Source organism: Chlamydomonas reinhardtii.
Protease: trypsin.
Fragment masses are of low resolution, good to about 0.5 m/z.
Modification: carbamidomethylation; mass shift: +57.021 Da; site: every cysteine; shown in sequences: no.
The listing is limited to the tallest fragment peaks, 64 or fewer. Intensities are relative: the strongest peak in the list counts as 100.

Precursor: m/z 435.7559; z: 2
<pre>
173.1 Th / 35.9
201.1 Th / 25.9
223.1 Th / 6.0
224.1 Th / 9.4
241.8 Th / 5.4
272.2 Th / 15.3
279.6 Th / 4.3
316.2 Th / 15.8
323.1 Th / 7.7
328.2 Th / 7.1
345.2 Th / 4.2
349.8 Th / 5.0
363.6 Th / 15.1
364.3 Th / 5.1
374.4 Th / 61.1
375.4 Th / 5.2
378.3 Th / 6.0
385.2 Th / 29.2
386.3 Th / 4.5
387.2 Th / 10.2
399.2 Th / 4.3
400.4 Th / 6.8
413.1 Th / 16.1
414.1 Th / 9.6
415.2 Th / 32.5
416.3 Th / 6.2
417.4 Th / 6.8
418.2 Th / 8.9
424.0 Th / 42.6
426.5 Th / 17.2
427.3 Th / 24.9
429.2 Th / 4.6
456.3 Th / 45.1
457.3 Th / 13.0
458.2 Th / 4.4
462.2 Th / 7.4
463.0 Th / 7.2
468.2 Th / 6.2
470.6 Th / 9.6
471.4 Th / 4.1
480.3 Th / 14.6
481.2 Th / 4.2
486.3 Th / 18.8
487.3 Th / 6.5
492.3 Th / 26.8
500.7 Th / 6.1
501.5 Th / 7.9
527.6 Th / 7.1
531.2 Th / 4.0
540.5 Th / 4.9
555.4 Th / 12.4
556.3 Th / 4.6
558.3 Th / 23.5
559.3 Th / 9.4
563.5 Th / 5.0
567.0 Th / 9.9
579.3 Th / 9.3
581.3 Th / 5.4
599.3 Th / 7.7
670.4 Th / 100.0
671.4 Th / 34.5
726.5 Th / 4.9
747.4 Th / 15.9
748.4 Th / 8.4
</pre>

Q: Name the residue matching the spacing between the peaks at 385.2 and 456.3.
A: Observed difference: 71.1. Matching residue: alanine (A). Residue mass: 71.0.

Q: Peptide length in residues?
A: It contains 8 residues.

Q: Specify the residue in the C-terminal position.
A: R = arginine.

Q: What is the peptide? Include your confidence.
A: SIDVALPR [high, 99%]

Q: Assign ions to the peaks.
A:
mz,ion
173.1,a2
201.1,b2
272.2,y2
316.2,b3
385.2,y3
386.3,y3 isotope
387.2,a4
415.2,b4
416.3,b4 isotope
456.3,y4
457.3,y4 isotope
468.2,b5-H2O
486.3,b5
487.3,b5 isotope
555.4,y5
556.3,y5 isotope
581.3,b6-H2O
599.3,b6
670.4,y6
671.4,y6 isotope

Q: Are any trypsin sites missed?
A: No missed cleavages.

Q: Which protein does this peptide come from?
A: Cullin family profile domain-containing protein (CHLRE_17g734400v5, A0A2K3CR94), residues 528 to 535.